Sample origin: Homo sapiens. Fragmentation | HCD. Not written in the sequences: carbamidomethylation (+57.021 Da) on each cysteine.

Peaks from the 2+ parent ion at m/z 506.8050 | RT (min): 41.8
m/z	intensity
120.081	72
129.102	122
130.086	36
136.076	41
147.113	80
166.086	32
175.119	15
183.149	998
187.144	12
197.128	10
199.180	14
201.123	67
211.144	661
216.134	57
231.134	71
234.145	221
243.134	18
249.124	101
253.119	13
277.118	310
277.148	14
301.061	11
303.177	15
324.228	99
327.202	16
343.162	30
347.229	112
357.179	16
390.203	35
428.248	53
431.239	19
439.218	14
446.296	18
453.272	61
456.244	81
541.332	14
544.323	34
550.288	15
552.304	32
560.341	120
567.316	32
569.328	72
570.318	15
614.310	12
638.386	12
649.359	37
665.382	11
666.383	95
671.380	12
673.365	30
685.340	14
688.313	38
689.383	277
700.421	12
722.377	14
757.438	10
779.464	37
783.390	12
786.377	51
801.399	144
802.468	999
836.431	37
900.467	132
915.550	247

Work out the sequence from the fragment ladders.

Precursor m/z = 506.8050, charge = 2+, neutral mass = 1011.595 Da.

For the y series, read from the C-terminus and start from water plus a proton (19.018):
y1 147.113: +128.095 = K
y2 234.145: +87.032 = S
y3 347.229: +113.084 = L/I
y4 446.296: +99.067 = V
y5 560.341: +114.045 = N
y6 689.383: +129.042 = E
y7 802.468: +113.085 = L/I
y8 915.550: +113.082 = L/I
Whole peptide (MH+) minus the last y ion: 97.05 = P

b ions read from the N-terminal end; the starting point is a proton (1.007):
b2 211.144: +210.137 = possibly L/I + P (order not shown)
b3 324.228: +113.084 = L/I
b4 453.272: +129.044 = E
b5 567.316: +114.044 = N
b6 666.383: +99.067 = V
b7 779.464: +113.081 = L/I
The gap from the last b ion to the whole peptide (MH+, less water) is 215.13, which corresponds to possibly K + S (order not shown)

Matched to PLLENVISK, 1011.596 Da calc. Caveat: nothing in these steps tells L from I.

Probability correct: 99%
Matched peaks:
ion	m/z
y1-H2O	129.102
y1-NH3	130.086
y1	147.113
a2	183.149
internal IS	201.123
b2	211.144
y2-H2O	216.134
y2	234.145
internal LE	243.134
b3	324.228
internal NVI	327.202
internal ENV	343.162
y3	347.229
internal LEN	357.179
y4	446.296
b4	453.272
internal LENV	456.244
b5-NH3	550.288
y5	560.341
b5	567.316
a6	638.386
b6-NH3	649.359
b6	666.383
y6	689.383
b7	779.464
y7	802.468
y8	915.550